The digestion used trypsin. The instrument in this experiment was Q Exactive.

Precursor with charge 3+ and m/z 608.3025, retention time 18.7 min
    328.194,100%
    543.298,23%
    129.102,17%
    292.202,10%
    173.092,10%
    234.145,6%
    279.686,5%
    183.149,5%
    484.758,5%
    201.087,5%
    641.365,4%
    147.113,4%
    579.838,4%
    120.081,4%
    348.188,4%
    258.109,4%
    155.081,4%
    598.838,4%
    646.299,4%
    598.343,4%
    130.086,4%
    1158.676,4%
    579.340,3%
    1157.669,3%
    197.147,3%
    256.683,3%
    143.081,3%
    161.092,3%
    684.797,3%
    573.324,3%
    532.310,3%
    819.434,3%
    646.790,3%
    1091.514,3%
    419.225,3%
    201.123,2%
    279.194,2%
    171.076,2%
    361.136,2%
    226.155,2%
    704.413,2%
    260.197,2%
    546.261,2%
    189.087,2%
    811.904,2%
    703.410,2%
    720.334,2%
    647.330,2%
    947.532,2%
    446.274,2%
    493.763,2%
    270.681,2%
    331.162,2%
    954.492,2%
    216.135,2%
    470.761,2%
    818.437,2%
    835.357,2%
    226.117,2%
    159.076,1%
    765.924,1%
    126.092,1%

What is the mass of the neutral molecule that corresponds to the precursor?
1821.886 Da, from (m/z − 1.00728) × 3.

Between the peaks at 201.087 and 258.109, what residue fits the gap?
The gap amounts to 57.022; the matching residue is glycine (G) at residue mass 57.021.

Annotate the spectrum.
imm(F) (120.081); y1-H2O (129.102); y1-NH3 (130.086); y1 (147.113); a2 (173.092); b2 (201.087); y2-H2O (216.135); y2 (234.145); b3 (258.109); y3-NH3 (331.162); y3 (348.188); y4 (419.225); y5 (532.310); b12 2+ (646.299); y6 (647.330); y15 2+ (811.904)

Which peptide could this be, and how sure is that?
AEGAKTRDEFADLANSK [high]

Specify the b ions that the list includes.
b2, b3 and b12.

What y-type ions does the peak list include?
y1, y2, y3, y4, y5, y6 and y15.